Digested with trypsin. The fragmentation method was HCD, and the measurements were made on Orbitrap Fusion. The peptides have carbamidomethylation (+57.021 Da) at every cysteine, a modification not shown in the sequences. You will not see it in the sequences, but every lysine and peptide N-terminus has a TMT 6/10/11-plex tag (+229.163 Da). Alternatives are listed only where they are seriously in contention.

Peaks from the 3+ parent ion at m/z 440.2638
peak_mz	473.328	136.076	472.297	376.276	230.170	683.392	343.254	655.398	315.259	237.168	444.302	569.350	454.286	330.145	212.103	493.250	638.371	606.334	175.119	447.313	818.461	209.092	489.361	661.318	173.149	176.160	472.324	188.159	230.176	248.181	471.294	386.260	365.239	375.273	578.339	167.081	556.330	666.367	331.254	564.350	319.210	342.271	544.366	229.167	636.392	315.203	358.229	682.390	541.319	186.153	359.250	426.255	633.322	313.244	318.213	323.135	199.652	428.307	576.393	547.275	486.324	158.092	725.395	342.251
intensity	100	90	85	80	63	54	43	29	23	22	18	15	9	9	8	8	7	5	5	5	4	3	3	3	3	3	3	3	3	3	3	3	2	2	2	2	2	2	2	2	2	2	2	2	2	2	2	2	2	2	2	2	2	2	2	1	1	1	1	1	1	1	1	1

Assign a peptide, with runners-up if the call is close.
  IEPNYPK	95%

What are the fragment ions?
imm Y (136.076) | int. PN (212.103) | tag ion (230.170) | y2++ (237.168) | a1 (315.259) | b1 (343.254) | y1-NH3 (359.250) | y1 (376.276) | a2 (444.302) | b2-H2O (454.286) | b2 (472.297) | y2 (473.328) | b3 (569.350) | y3 (636.392) | a4 (655.398) | b4-NH3 (666.367) | b4 (683.392)

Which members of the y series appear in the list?
y1, y2 and y3.

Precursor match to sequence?
Theoretical m/z 440.2639; mass error -0.2 ppm.